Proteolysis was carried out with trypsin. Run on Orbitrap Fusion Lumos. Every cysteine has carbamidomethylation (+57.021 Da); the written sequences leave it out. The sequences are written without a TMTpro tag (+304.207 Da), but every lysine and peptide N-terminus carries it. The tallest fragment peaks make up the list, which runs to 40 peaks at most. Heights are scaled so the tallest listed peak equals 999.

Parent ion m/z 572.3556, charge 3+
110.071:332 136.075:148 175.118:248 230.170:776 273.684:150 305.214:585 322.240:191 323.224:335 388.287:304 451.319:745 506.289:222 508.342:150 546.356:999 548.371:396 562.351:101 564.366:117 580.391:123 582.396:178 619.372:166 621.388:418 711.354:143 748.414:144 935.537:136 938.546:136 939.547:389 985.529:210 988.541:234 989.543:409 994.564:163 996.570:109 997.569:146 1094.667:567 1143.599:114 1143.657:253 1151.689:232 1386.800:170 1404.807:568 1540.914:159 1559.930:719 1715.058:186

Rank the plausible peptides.
KLEDGP[Oxidation]K
Conf.: very likely, 90%

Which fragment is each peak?
451.319 y(1), 564.366 y(2), 621.388 y(3), 1094.667 b(4), 1151.689 b(5), 546.356 y(2)-H2O, 1715.058 precursor, 305.214 cleaved tag

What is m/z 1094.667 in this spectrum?
The annotation at m/z 1094.667 is b(4), which stands for the first 4 residues (KLED), charge 1+.

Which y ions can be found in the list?
y1, y2 and y3.

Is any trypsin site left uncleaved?
Missed cleavage count: 1; located after K1.

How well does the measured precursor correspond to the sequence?
Expected m/z 572.3555; deviation +0.2 ppm.